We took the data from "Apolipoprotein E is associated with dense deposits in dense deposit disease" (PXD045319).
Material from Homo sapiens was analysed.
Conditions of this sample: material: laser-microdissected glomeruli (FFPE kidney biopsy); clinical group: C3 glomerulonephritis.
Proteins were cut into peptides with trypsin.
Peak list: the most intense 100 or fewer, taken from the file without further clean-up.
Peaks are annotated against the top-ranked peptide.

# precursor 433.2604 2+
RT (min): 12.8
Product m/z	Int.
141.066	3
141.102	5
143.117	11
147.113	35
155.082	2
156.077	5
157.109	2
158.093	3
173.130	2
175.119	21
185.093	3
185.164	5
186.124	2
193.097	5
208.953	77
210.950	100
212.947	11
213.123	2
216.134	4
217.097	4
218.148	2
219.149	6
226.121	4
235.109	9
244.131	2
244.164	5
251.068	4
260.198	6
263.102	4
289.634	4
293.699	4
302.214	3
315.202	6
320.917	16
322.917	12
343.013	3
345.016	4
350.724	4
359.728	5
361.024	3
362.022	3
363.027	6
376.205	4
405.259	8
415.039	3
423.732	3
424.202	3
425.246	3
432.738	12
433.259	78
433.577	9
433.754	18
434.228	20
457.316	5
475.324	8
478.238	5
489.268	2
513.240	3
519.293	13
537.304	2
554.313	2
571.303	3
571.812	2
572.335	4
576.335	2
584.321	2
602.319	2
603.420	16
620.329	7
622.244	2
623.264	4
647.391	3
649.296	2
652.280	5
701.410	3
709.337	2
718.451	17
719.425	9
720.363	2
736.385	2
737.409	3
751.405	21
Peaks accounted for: 147.113 -> y1 +K | 260.198 -> y2 +L | 475.324 -> y4 +SK | 603.420 -> y5 +K | 302.214 -> y5++ | 718.451 -> y6 +D | 359.728 -> y6++ | 263.102 -> b2 +FD | 478.238 -> b4 +KS | 457.316 -> y4-H2O | 293.699 -> y5-NH3++ | 350.724 -> y6-H2O++ | 701.410 -> b6-H2O | 235.109 -> a2 | 433.259 -> precursor++
Peptide: FDKSKLK - confident
Calculated mass: 864.5069 Da | Precursor mass error: -0.8 ppm | Bond coverage: 6 of 6 | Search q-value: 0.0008 | Observed mass: 864.506 Da